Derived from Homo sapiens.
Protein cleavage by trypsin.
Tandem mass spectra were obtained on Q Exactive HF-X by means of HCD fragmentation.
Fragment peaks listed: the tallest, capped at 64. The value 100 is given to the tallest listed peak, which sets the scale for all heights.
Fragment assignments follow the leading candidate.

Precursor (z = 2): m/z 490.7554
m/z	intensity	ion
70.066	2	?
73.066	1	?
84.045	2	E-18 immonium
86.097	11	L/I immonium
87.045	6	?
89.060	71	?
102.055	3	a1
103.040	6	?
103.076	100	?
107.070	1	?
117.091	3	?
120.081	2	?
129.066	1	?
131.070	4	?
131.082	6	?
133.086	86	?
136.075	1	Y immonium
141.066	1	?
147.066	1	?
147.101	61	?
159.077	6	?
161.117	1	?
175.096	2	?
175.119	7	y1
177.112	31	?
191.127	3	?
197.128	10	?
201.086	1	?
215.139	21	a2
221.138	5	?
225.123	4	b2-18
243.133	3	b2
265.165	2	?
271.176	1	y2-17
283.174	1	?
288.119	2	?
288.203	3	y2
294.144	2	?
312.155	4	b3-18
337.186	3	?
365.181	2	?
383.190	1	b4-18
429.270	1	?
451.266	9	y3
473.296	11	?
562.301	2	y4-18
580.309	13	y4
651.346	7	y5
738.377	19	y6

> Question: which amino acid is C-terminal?
Arginine (R).

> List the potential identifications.
ELSAEYLR
Assignment confidence: very high
Other contenders: -

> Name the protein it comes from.
BolA-like protein 2 (BOLA2, Q9H3K6), residues 2 to 9.

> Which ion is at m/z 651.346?
Identity of m/z 651.346: y5 - the last 5 residues (AEYLR), charge 1+.

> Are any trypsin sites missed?
It has none.